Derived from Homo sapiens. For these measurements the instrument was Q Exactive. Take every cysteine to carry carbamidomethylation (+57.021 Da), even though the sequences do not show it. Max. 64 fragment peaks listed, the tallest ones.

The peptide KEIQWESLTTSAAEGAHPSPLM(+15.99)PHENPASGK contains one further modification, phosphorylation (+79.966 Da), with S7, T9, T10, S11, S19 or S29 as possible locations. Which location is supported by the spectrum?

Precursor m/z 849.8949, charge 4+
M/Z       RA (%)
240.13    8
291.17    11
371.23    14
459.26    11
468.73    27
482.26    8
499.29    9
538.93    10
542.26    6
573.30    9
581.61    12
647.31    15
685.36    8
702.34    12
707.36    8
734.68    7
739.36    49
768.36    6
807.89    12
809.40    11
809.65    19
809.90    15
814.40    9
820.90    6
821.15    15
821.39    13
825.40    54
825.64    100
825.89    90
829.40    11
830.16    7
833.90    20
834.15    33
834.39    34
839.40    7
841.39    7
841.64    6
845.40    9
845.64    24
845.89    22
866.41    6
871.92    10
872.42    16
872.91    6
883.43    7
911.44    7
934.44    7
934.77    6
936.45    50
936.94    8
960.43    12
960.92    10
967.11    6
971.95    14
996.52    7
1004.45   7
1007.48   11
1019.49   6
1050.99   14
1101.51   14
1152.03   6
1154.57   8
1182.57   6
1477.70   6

Answer: S7 (KEIQWES(+79.97)LTTSAAEGAHPSPLM(+15.99)PHENPASGK). Looking at y(23)(3+) at 768.36 and y(23)(2+) at 1152.03, the match is with S7, not with T9. Modification at S7 explains y(22)(3+) at 734.68, y(22)(2+) at 1101.51 and y(23)(2+) at 1152.03; modification at T10 does not. The modification must be on S7, not on S11, to fit y(22)(3+) at 734.68, y(21)(2+) at 1050.99 and y(22)(2+) at 1101.51.

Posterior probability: 90%
Other contenders: KEIQWESLT(+79.97)TSAAEGAHPSPLM(+15.99)PHENPASGK (prob. 5%)
Peak labels (best match):
b(2)-H2O: 240.13
y(3): 291.17
b(3): 371.23
y(5): 459.26
y(9)(2+): 468.73
b(4)-NH3: 482.26
b(4): 499.29
y(15)(3+): 538.93
internal PSPLM(+15.99): 542.26
y(6): 573.30
y(17)(3+): 581.61
y(12)(2+): 647.31
b(5): 685.36
y(7): 702.34
y(14)-CH4SO(2+): 707.36
y(22)(3+): 734.68
y(14)(2+): 739.36
y(23)(3+): 768.36
y(15)(2+): 807.89
b(6): 814.40
y(8)-H2O: 821.39
p-H3PO4(4+): 825.40
p-CH4SO(4+): 833.90
p-CH4SO(4+) M+1: 834.15
y(16)-H2O(2+): 834.39
y(8): 839.40
p-H2O(4+): 845.40
p-NH3(4+): 845.64
p-NH3(4+) M+1: 845.89
y(17)(2+): 871.92
y(17)(2+) M+1: 872.42
y(17)(2+) M+2: 872.91
b(7)-H3PO4: 883.43
b(17)-H3PO4(2+): 911.44
y(9): 936.45
b(17)(2+): 960.43
b(17)(2+) M+1: 960.92
y(19)(2+): 971.95
b(8)-H3PO4: 996.52
y(20)(2+): 1007.48
y(10)-CH4SO: 1019.49
y(21)(2+): 1050.99
y(22)(2+): 1101.51
y(23)(2+): 1152.03
y(14): 1477.70